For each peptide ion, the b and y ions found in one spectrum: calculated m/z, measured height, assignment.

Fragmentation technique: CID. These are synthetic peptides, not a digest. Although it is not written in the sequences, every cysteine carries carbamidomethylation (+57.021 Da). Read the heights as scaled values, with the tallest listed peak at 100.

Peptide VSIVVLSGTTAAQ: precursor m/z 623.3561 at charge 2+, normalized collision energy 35
218.1135 ... 6 y2; 289.1506 ... 3 y3; 300.1918 ... 5 b3; 390.1983 ... 11 y4;
399.2602 ... 18 b4; 491.2460 ... 7 y5; 498.3286 ... 34 b5; 548.2675 ... 51 y6;
611.4127 ... 65 b6; 635.2995 ... 100 y7; 698.4447 ... 23 b7; 748.3835 ... 77 y8;
755.4662 ... 5 b8; 847.4520 ... 29 y9; 856.5139 ... 12 b9; 946.5204 ... 6 y10;
957.5615 ... 3 b10; 1028.5986 ... 10 b11; 1099.6357 ... 23 b12; 1146.6365 ... 1 y12

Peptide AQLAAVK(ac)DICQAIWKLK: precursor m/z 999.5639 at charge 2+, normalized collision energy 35
313.1870 ... 8 b3; 384.2242 ... 8 b4; 388.2918 ... 13 y3; 420.2347 ... 1 b8^2;
455.2613 ... 15 b5; 476.7767 ... 4 b9^2; 523.7944 ... 4 y8^2; 554.3297 ... 26 b6;
556.7921 ... 5 b10^2; 574.3712 ... 55 y4; 580.3364 ... 3 y9^2; 620.8214 ... 3 b11^2;
637.8499 ... 5 y10^2; 656.3399 ... 7 b12^2; 687.4552 ... 21 y5; 712.8820 ... 31 b13^2;
722.9027 ... 7 y11^2; 724.4352 ... 23 b7; 758.4923 ... 23 y6; 772.4369 ... 26 y12^2;
805.9216 ... 8 b14^2; 807.9554 ... 51 y13^2; 839.4622 ... 37 b8; 843.4740 ... 60 y14^2;
869.9691 ... 18 b15^2; 886.5509 ... 16 y7; 900.0161 ... 78 y15^2; 926.5111 ... 16 b16^2;
952.5462 ... 29 b9; 964.0453 ... 17 y16^2; 1046.5815 ... 58 y8; 1112.5769 ... 10 b10;
1159.6656 ... 65 y9; 1240.6354 ... 10 b11; 1274.6925 ... 99 y10; 1311.6726 ... 22 b12;
1424.7566 ... 37 b13; 1444.7981 ... 100 y11; 1543.8665 ... 33 y12; 1610.8359 ... 16 b14;
1614.9036 ... 27 y13; 1685.9407 ... 9 y14; 1738.9309 ... 2 b15; 1799.0248 ... 1 y15;
1852.0149 ... 4 b16

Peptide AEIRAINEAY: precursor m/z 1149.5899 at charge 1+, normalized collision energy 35
470.2722 ... 3 b4; 654.3933 ... 1 b6; 768.4363 ... 5 b7; 836.4261 ... 1 y7;
897.4789 ... 19 b8; 949.5101 ... 100 y8; 968.5160 ... 19 b9

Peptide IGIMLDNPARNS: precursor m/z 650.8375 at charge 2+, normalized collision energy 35
220.0928 ... 8 y2; 284.1969 ... 15 b3; 376.1939 ... 23 y3; 387.1805 ... 14 y7^2;
415.2374 ... 34 b4; 443.7225 ... 3 y8^2; 447.2310 ... 11 y4; 509.2427 ... 13 y9^2;
528.3214 ... 29 b5; 541.2948 ... 67 b10^2; 544.2838 ... 85 y5; 565.7848 ... 15 y10^2;
594.2955 ... 13 y11^2; 598.3162 ... 80 b11^2; 643.3484 ... 7 b6; 658.3267 ... 46 y6;
757.3913 ... 22 b7; 773.3536 ... 100 y7; 854.4440 ... 7 b8; 886.4377 ... 76 y8;
925.4811 ... 16 b9; 1017.4782 ... 47 y9; 1081.5823 ... 56 b10; 1130.5623 ... 3 y10;
1187.5837 ... 6 y11

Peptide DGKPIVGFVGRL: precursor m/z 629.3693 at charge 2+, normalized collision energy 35
301.1506 ... 3 b3; 345.2245 ... 2 y3; 444.2929 ... 3 y4; 479.2976 ... 10 y9^2;
511.2875 ... 4 b5; 543.3452 ... 9 y10^2; 563.8220 ... 8 b11^2; 571.8558 ... 30 y11^2;
591.3613 ... 4 y5; 610.3559 ... 11 b6; 648.3828 ... 21 y6; 667.3774 ... 2 b7;
747.4512 ... 12 y7; 814.4457 ... 1 b8; 860.5353 ... 4 y8; 913.5142 ... 2 b9;
957.5880 ... 100 y9

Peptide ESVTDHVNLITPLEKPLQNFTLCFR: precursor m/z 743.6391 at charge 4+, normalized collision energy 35
482.2180 ... 2 y3; 498.2433 ... 4 b9^2; 532.2249 ... 2 b5; 554.7853 ... 9 b10^2;
555.9642 ... 2 y13^3; 588.3151 ... 44 y14^3; 591.9843 ... 1 b16^3; 595.3021 ... 3 y4;
605.3091 ... 20 b11^2; 621.9977 ... 27 y15^3; 648.3319 ... 1 y10^2; 653.8355 ... 1 b12^2;
672.3651 ... 1 b18^3; 696.3497 ... 7 y5; 697.3871 ... 4 y17^3; 712.3794 ... 2 y11^2;
735.4014 ... 34 y18^3; 759.4022 ... 2 b20^3; 776.9007 ... 5 y12^2; 793.0848 ... 1 b21^3;
833.4427 ... 3 y13^2; 843.4182 ... 1 y6; 882.3952 ... 100 b8; 884.1230 ... 18 b23^3;
886.1354 ... 3 y22^3; 919.1582 ... 2 y23^3; 932.4929 ... 57 y15^2; 957.4611 ... 2 y7;
989.0350 ... 3 y16^2; 995.4792 ... 6 b9; 1065.0656 ... 1 b19^2; 1108.5634 ... 7 b10;
1209.6110 ... 7 b11

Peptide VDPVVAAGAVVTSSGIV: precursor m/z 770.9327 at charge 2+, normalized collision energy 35
312.1554 ... 5 b3; 411.2238 ... 19 b4; 462.2558 ... 7 y5; 510.2922 ... 79 b5;
563.3035 ... 40 y6; 581.3293 ... 44 b6; 652.3665 ... 58 b7; 662.3719 ... 77 y7;
709.3879 ... 16 b8; 761.4404 ... 37 y8; 780.4250 ... 40 b9; 832.4775 ... 12 y9;
879.4935 ... 88 b10; 889.4989 ... 49 y10; 960.5360 ... 44 y11; 978.5618 ... 58 b11;
1031.5731 ... 100 y12; 1079.6095 ... 9 b12; 1130.6416 ... 28 y13; 1166.6416 ... 5 b13;
1310.6951 ... 28 b15; 1326.7627 ... 5 y15

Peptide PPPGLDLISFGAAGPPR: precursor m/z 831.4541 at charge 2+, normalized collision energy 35
369.2245 ... 2 y3; 426.2459 ... 3 y4; 462.2711 ... 2 b5; 497.2831 ... 2 y5;
568.3202 ... 2 y6; 577.2980 ... 8 b6; 625.3416 ... 6 y7; 734.4014 ... 19 y15^2;
772.4100 ... 4 y8; 782.9277 ... 100 y16^2; 803.4662 ... 5 b8; 859.4421 ... 16 y9;
972.5261 ... 9 y10; 1085.6102 ... 19 y11; 1200.6372 ... 6 y12; 1370.7427 ... 2 y14;
1467.7954 ... 16 y15

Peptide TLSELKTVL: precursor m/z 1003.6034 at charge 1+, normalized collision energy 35
431.2137 ... 3 b4; 460.3130 ... 6 y4; 544.2977 ... 10 b5; 573.3970 ... 5 y5;
672.3926 ... 18 b6; 702.4396 ... 4 y6; 773.4404 ... 35 b7; 789.4716 ... 3 y7;
872.5088 ... 100 b8